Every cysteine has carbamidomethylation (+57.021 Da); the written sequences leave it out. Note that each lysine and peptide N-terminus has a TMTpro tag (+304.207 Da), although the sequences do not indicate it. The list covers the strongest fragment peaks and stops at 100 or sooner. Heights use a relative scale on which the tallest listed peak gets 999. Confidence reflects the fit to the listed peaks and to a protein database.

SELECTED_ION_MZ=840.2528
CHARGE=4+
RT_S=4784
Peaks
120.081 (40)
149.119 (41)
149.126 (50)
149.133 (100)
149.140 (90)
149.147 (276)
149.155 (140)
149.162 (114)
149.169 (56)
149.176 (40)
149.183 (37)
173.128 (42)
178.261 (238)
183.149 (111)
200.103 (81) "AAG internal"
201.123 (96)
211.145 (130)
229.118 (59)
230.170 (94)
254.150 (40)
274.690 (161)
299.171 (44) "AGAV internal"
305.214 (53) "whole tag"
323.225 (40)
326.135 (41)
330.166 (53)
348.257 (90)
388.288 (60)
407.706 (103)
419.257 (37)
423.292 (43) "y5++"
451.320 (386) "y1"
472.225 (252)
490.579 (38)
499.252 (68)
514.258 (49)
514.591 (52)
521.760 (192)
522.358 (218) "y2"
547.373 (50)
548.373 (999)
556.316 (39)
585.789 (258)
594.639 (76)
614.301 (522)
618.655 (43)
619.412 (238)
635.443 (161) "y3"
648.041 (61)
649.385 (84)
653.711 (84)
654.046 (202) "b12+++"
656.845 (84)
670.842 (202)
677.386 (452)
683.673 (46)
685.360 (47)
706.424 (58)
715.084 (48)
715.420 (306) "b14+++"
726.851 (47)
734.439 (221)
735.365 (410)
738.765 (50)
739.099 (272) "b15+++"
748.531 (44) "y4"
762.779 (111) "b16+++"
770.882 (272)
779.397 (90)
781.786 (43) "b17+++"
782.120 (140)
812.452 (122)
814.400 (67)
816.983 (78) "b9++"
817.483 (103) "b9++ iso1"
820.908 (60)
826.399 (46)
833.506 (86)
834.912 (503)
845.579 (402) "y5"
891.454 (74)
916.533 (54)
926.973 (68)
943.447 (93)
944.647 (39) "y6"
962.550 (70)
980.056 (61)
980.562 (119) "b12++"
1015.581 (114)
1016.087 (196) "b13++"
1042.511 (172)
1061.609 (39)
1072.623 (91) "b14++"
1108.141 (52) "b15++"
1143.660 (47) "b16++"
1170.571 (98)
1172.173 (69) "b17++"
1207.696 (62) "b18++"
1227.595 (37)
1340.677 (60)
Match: EKPGRDVLEPTQ[+0.9840]ALAAGAVPILAK
Confidence in the match: 0.30
Other contenders: EKPGR[+0.9840]DVLEPTQALAAGAVPILAK, 0.15

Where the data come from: This sample is of Mus musculus origin. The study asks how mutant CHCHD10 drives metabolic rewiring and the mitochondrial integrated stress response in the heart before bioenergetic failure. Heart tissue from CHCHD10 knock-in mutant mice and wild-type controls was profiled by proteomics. Experimental condition: material: heart. Protease used: trypsin. Instrument: Orbitrap Fusion Lumos, HCD.